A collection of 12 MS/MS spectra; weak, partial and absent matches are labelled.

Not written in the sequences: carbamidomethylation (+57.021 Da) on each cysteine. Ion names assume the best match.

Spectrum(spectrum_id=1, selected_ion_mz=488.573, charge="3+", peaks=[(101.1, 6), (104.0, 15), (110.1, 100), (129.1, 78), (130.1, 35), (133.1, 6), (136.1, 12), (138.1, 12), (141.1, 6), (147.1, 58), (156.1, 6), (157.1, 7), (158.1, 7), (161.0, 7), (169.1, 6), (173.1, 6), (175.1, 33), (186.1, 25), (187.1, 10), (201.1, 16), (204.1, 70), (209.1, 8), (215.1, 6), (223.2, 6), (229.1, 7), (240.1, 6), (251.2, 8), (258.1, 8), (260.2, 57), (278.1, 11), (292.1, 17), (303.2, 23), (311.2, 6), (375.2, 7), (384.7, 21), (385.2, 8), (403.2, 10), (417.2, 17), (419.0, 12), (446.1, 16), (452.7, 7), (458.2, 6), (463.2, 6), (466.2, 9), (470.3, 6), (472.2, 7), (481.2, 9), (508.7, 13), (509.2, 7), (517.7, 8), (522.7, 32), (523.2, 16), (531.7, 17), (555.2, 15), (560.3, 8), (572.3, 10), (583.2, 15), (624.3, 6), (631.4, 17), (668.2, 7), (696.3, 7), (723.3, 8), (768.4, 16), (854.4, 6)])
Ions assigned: no ion series assigned
Sequence: unassigned

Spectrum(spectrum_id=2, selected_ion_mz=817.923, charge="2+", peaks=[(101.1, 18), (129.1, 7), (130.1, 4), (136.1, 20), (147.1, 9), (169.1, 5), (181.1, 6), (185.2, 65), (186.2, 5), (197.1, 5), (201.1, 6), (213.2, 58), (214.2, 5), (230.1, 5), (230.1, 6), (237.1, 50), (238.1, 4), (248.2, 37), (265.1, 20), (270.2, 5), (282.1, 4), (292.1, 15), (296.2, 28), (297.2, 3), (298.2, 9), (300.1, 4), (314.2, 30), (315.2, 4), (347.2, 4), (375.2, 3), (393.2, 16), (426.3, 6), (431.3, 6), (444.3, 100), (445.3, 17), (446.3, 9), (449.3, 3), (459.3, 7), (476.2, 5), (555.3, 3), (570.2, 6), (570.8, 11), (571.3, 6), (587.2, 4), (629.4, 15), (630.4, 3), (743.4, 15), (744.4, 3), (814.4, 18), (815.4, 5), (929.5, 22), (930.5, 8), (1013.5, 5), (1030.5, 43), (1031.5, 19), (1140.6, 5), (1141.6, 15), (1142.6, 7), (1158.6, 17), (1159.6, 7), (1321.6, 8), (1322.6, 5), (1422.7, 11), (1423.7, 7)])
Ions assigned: 147.1 [y1] | 743.4 [y6] | 1321.6 [y10] | 1422.7 [y11] | 213.2 [b2] | 314.2 [b3] | 129.1 [y1-H2O] | 296.2 [b3-H2O] | 185.2 [a2] | 744.4 [y6 M+1] | 1322.6 [y10 M+1]
Sequence: IVTQT(+79.97)RIIST(+79.97)SKK
Conf.: weak, 45%
Lower-ranked matches: IVTQT(+79.97)RIISTS(+79.97)KK [very weak, 25%]; IVTQTRIIS(+79.97)T(+79.97)SKK [very weak, 10%]; IVTQT(+79.97)RIIS(+79.97)TSKK [very weak, 10%]
Localization is not certain.

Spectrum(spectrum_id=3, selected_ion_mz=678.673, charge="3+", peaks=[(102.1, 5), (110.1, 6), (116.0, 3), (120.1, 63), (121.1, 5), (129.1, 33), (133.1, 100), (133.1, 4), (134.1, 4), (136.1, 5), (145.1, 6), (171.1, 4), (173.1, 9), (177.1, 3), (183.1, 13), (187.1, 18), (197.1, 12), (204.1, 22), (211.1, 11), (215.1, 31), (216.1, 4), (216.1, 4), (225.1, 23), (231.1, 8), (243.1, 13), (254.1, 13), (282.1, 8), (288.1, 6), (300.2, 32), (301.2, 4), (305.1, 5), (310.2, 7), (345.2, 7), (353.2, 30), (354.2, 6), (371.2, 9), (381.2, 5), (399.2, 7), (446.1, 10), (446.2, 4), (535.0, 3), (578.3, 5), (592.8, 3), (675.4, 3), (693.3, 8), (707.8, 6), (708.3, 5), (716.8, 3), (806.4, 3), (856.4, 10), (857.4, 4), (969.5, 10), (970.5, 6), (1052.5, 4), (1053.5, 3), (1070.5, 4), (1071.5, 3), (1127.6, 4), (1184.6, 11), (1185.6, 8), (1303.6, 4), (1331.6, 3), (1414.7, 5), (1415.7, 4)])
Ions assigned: no ion series assigned
Sequence: unidentified

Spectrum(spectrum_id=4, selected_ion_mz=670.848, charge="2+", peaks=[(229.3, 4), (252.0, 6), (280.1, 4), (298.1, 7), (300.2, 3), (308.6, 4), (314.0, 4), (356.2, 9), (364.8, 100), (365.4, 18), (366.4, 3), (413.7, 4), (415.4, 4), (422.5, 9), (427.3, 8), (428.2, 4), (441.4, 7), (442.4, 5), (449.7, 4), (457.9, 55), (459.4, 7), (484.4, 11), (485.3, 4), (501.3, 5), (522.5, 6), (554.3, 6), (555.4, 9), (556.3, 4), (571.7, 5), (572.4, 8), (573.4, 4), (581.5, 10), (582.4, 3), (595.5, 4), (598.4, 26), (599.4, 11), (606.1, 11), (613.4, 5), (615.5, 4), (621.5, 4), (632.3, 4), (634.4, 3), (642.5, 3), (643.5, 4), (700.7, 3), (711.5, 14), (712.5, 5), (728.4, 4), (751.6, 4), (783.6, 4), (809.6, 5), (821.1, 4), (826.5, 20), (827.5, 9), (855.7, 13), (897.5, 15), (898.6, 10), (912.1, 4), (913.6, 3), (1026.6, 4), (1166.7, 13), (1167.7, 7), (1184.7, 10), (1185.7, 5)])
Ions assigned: 356.2 [y2] | 598.4 [y4] | 711.5 [y5] | 897.5 [y6] | 581.5 [y4-NH3] | 1026.6 [y8-H3PO4] | 826.5 [a7] | 582.4 [y4-NH3 M+1] | 599.4 [y4 M+1] | 712.5 [y5 M+1] | 898.6 [y6 M+1]
Sequence: (+42.01)-ATVKWILET(+79.97)R via the M+2 peak
Conf.: very strong, 99%
Mods: acetylation on the N-terminus and phosphorylation on T9
Monoisotopic mass: 1337.6745 Da
Matched intensity: 22%
Cleavages seen: 4 of 9

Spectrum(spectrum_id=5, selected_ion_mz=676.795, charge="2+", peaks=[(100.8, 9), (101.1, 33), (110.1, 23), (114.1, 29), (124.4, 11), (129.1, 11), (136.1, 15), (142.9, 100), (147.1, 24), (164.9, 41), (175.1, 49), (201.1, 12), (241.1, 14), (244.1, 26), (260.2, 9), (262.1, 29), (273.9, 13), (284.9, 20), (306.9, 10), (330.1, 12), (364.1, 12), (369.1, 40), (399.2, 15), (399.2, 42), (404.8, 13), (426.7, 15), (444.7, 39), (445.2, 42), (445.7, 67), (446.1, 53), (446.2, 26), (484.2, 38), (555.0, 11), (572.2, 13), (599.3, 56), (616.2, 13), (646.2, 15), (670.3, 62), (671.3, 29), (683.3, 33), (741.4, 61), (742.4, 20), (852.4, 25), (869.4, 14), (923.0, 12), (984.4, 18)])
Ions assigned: no ion series assigned
Sequence: no reliable match

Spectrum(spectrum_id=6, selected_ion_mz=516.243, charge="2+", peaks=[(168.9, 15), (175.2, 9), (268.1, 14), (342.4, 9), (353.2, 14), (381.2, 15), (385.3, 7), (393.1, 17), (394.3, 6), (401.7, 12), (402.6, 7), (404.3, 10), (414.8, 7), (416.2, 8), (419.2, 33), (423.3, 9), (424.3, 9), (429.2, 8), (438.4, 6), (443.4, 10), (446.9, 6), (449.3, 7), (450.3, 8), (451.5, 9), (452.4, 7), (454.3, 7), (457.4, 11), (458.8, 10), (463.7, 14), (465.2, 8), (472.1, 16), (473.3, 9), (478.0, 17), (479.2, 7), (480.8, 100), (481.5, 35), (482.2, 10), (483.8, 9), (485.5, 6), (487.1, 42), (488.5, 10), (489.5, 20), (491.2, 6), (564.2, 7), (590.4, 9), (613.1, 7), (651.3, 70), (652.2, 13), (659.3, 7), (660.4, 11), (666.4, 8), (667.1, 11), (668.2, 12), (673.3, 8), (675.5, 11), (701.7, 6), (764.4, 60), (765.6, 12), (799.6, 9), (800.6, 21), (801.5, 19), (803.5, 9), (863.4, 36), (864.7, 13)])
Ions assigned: 175.2 [y1] | 651.3 [y5] | 764.4 [y6] | 863.4 [y7] | 419.2 [y3-H2O] | 168.9 [b2-H3PO4] | 381.2 [b4-H3PO4] | 652.2 [y5 M+1] | 765.6 [y6 M+1]
Sequence: S(+79.97)VIVDFDR via the M+1 peak
Conf.: very strong, 99%
Mods: phosphorylation on S1
Monoisotopic mass: 1029.4532 Da
Matched intensity: 28%
Cleavages seen: 4 of 7

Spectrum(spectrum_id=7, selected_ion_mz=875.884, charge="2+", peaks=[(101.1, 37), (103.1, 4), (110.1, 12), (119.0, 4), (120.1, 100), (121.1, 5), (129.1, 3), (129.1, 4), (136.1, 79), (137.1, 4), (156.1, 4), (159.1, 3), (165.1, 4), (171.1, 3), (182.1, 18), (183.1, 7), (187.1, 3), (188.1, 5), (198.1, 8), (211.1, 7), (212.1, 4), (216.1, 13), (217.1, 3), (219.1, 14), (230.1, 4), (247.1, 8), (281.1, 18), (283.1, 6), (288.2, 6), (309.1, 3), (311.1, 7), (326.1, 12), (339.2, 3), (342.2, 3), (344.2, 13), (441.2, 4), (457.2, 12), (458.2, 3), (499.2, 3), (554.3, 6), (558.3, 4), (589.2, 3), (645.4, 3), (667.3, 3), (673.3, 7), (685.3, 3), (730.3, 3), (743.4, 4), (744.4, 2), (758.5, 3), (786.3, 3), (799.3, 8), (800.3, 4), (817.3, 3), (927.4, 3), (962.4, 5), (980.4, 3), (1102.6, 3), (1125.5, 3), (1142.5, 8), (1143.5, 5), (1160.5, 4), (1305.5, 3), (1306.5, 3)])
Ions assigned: no ion series assigned
Sequence: unassigned

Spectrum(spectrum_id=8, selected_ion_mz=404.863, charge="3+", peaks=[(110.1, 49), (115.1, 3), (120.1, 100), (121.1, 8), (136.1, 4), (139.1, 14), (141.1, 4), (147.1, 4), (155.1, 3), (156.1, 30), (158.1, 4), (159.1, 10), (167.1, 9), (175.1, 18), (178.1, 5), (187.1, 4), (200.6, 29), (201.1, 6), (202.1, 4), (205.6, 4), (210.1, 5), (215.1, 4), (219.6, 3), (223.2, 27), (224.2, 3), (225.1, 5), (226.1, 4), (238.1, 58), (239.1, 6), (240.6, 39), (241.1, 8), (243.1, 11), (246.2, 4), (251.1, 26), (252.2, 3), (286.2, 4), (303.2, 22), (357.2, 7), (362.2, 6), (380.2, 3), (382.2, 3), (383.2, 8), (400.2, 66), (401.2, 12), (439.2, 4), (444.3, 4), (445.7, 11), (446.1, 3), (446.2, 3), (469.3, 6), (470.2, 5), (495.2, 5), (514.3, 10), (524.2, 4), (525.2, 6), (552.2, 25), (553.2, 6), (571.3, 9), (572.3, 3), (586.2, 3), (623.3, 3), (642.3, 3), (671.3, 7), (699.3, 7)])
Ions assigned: no ion series assigned
Sequence: no confident match

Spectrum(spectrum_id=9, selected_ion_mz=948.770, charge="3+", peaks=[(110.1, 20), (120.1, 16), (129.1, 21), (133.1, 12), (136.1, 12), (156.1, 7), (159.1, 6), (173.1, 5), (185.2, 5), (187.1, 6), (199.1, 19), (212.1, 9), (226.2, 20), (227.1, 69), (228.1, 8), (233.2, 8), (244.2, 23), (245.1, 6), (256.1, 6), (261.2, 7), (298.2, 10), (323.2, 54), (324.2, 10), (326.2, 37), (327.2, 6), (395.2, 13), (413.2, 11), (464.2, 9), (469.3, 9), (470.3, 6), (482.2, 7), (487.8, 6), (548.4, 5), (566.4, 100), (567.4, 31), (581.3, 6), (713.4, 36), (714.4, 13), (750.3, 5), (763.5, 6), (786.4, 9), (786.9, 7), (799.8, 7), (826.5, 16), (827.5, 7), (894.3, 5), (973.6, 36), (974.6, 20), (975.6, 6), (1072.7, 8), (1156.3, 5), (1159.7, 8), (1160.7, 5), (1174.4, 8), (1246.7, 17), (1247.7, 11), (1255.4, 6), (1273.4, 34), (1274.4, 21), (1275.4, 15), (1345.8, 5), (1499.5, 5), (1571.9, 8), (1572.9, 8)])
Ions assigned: no ion series assigned
Sequence: not identified

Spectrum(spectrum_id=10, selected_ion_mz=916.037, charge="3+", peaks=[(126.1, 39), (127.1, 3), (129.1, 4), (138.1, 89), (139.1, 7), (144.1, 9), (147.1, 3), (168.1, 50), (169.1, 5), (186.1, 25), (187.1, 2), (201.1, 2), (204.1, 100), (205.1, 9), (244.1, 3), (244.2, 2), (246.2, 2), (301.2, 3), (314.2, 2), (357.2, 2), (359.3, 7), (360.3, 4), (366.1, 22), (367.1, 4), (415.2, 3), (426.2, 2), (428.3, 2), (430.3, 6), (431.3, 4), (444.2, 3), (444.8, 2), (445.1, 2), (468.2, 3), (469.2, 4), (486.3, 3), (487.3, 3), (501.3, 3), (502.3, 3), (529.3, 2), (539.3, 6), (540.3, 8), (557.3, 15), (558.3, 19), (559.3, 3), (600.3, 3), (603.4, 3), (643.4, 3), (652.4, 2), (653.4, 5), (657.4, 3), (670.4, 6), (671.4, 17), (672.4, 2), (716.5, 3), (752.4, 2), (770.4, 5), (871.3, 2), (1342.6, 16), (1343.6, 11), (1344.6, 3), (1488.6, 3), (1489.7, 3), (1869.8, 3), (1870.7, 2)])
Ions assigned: no ion series assigned
Sequence: none found

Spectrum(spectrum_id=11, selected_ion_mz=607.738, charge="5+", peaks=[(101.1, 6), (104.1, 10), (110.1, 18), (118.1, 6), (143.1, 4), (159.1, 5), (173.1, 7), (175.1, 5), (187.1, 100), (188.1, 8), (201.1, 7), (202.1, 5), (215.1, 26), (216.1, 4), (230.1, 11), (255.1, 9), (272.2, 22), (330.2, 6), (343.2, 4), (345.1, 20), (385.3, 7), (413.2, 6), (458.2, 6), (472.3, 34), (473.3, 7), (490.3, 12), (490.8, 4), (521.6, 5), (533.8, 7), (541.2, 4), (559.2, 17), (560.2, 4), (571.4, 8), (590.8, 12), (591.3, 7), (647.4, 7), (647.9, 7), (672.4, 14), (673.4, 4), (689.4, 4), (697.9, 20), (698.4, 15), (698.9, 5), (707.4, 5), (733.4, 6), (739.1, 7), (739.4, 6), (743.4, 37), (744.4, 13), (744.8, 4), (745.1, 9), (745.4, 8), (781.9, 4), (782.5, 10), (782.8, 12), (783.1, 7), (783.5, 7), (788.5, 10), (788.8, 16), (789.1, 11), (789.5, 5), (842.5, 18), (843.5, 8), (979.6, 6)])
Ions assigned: no ion series assigned
Sequence: unassigned

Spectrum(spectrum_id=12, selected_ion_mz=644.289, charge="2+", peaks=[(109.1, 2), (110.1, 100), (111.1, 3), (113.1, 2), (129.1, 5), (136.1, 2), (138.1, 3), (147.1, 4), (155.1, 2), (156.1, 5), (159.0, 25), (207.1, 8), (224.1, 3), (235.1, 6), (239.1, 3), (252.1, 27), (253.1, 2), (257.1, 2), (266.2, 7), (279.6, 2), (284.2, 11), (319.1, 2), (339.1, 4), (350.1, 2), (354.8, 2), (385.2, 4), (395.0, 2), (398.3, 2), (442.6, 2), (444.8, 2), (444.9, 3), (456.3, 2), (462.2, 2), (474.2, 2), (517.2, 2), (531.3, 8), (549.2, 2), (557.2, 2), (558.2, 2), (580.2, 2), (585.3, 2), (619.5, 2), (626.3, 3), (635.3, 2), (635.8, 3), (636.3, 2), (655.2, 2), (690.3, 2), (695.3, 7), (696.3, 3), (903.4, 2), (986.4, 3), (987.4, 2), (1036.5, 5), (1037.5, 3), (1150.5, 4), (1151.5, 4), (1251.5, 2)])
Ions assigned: no ion series assigned
Sequence: no peptide assigned

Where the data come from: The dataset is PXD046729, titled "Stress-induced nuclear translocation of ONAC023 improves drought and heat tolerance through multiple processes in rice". This one is from Oryza sativa. Seedlings crosslinked with EGS and formaldehyde, proteins extracted and immunoprecipitated with anti-FLAG magnetic beads, eluted, briefly run on SDS-PAGE, in-gel trypsin digestion; LC-MS/MS on Orbitrap Velos Pro. The instrument was LTQ Orbitrap Velos. Fragments were measured at unit resolution, so match them within 0.5 m/z.